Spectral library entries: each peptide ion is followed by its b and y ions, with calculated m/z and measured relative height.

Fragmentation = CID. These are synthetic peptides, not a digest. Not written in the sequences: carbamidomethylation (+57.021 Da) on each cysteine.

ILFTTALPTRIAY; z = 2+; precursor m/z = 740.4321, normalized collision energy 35
    227.18 <1> = b2+
    253.12 <4> = y2+
    366.20 <2> = y3+
    374.24 <2> = b3+
    475.29 <2> = b4+
    522.30 <7> = y4+
    557.83 <26> = b10++
    576.34 <8> = b5+
    614.38 <19> = b11++
    623.35 <2> = y5+
    627.35 <6> = y11++
    647.38 <24> = b6+
    649.90 <100> = b12++
    683.89 <2> = y12++
    720.40 <84> = y6+
    760.46 <28> = b7+
    833.49 <34> = y7+
    904.53 <20> = y8+
    958.56 <4> = b9+
    1005.57 <7> = y9+
    1106.62 <6> = y10+
    1114.66 <9> = b10+
    1227.75 <15> = b11+
    1253.69 <6> = y11+
    1298.78 <5> = b12+

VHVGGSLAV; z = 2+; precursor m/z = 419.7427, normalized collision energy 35
    189.12 <30> = y2+
    237.13 <3> = b2+
    302.21 <3> = y3+
    325.68 <6> = b7++
    336.20 <3> = b3+
    361.20 <98> = b8++
    370.21 <11> = y8++
    389.24 <2> = y4+
    393.22 <1> = b4+
    450.25 <2> = b5+
    503.28 <2> = y6+
    537.28 <3> = b6+
    602.35 <3> = y7+
    650.36 <58> = b7+
    721.40 <100> = b8+

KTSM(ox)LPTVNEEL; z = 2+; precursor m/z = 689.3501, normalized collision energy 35
    261.14 <4> = y2+
    390.19 <3> = y3+
    464.22 <5> = b4+
    494.76 <5> = b9++
    504.23 <32> = y4+
    559.28 <44> = b10++
    577.30 <46> = b5+
    603.30 <5> = y5+
    623.80 <100> = b11++
    674.35 <3> = b6+
    704.35 <1> = y6+
    775.40 <8> = b7+
    801.40 <41> = y7+
    874.47 <45> = b8+
    914.48 <6> = y8+
    988.51 <10> = b9+
    1061.52 <1> = y9+
    1117.56 <16> = b10+
    1148.55 <2> = y10+
    1246.60 <2> = b11+

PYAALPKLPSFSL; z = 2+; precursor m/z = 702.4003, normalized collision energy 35
    219.13 <1> = y2+
    261.12 <7> = b2+
    332.16 <13> = b3+
    403.20 <20> = b4+
    444.76 <1> = y8++
    516.28 <43> = b5+
    536.82 <1> = y10++
    550.29 <17> = y5+
    593.34 <6> = b11++
    613.33 <3> = b6+
    636.85 <6> = b12++
    653.87 <2> = y12++
    663.37 <3> = y6+
    741.43 <1> = b7+
    791.47 <2> = y7+
    854.51 <16> = b8+
    888.52 <100> = y8+
    1001.60 <12> = y9+
    1038.60 <2> = b10+
    1072.64 <8> = y10+
    1143.68 <11> = y11+
    1185.67 <7> = b11+

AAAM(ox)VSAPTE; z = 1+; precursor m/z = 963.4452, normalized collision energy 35
    346.16 <5> = y3+
    361.15 <1> = b4+
    417.20 <4> = y4+
    460.22 <14> = b5+
    504.23 <1> = y5+
    547.25 <11> = b6+
    603.30 <4> = y6+
    618.29 <100> = b7+
    715.34 <2> = b8+
    750.33 <2> = y7+
    816.39 <12> = b9+
    821.37 <6> = y8+
    892.41 <2> = y9+

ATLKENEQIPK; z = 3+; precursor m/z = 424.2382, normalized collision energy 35
    173.09 <8> = b2+
    244.17 <5> = y2+
    357.25 <4> = y3+
    393.70 <4> = b7++
    457.73 <4> = b8++
    485.31 <5> = y4+
    493.27 <7> = y8++
    514.27 <3> = b9++
    549.81 <100> = y9++
    600.34 <15> = y10++
    614.35 <2> = y5+

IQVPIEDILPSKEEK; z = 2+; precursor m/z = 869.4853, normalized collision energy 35
    276.16 <2> = y2+
    341.22 <13> = b3+
    405.20 <2> = y3+
    533.29 <1> = y4+
    551.36 <3> = b5+
    620.33 <1> = y5+
    680.40 <5> = b6+
    699.38 <88> = y12++
    717.38 <54> = y6+
    748.91 <66> = y13++
    795.42 <6> = b7+
    796.43 <3> = b14++
    812.94 <3> = y14++
    830.46 <14> = y7+
    908.51 <7> = b8+
    943.55 <17> = y8+
    1021.59 <15> = b9+
    1058.57 <11> = y9+
    1187.62 <9> = y10+
    1300.70 <2> = y11+
    1333.77 <1> = b12+
    1397.75 <100> = y12+
    1462.82 <7> = b13+
    1496.82 <11> = y13+
    1591.86 <4> = b14+